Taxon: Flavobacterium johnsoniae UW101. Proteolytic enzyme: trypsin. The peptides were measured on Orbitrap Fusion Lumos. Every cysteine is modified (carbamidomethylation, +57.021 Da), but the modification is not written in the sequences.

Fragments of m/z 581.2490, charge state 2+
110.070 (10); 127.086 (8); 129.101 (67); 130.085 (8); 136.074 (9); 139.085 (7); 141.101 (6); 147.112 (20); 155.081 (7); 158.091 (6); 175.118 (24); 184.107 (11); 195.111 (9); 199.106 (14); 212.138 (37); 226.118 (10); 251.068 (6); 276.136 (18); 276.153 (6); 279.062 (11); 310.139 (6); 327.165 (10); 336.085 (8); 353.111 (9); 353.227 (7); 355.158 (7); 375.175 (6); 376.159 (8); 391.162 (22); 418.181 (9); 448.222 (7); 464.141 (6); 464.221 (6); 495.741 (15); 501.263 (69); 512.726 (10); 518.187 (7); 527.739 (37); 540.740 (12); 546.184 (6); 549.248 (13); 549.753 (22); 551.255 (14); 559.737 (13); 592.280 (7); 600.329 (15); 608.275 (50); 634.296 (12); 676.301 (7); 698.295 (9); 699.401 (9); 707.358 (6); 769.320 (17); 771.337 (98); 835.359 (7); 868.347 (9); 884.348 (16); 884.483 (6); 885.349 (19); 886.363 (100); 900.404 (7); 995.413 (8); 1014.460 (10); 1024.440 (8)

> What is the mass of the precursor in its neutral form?
Neutral mass = 2 × (m/z − 1.00728) = 1160.483 Da.

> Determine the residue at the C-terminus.
The residue is arginine (R).

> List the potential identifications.
M[+15.9949]KDYGSAW[+31.9898]R
How sure: very likely, 90%

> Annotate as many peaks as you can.
136.074 is imm(Y); 158.091 is y1-NH3; 175.118 is y1; 212.138 is b2-CH4SO; 276.136 is b2; 327.165 is b3-CH4SO; 375.175 is y2-H2O; 376.159 is y2-NH3; 391.162 is b3; 464.221 is y3; 549.248 is precursor-CH4SO++; 551.255 is y4; 608.275 is y5; 769.320 is b7; 771.337 is y6; 868.347 is y7-H2O; 886.363 is y7; 1014.460 is y8